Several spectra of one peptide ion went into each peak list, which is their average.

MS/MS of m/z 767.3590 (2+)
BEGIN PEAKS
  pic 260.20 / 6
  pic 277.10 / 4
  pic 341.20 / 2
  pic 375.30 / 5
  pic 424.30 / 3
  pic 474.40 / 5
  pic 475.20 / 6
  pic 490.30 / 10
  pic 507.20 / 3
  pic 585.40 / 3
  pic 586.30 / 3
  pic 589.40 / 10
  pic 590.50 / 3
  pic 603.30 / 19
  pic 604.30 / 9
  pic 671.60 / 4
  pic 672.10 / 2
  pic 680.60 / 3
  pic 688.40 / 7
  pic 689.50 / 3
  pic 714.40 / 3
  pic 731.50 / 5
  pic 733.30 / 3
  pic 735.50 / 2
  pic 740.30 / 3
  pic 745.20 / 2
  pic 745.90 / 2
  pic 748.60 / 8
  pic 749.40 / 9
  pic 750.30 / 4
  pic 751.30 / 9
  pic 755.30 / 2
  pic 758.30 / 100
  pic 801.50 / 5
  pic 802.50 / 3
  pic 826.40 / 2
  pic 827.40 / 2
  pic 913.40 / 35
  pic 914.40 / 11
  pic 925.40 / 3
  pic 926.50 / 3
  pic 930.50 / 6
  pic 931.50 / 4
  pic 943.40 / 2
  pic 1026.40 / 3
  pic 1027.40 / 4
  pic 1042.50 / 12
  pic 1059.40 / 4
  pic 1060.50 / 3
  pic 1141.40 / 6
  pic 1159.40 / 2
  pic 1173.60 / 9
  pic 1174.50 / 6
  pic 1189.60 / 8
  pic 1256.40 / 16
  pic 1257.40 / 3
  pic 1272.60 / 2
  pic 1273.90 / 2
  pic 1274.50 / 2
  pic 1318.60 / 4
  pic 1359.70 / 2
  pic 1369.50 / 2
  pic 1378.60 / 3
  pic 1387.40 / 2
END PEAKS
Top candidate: QSEFEFYIDDLK - near certain
Mods: none; Share of listed intensity explained: 61%; Backbone bonds with an ion: 8 of 11; Protein: Oxalate--CoA ligase (pcs60, O74976); Location: 88-99; Residues whose order the peaks leave open: Q1-S2, F6-Y7, L11-K12
Fragment ions:
260.20	y2
375.30	y3
490.30	y4
603.30	y5
913.40	y7
1042.50	y8
1189.60	y9
1318.60	y10
1159.40	b9
1274.50	b10
585.40	y5-H2O
749.40	y6-NH3
475.20	b4-NH3
751.30	b6-NH3
1026.40	b8-H2O
1027.40	b8-NH3
1141.40	b9-H2O
1256.40	b10-H2O
1369.50	b11-H2O
740.30	a6
758.30	parent-H2O++

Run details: Organism of origin: Schizosaccharomyces pombe. Peptide fragmentation: CID. Expect fragment mass errors of up to 0.5 m/z.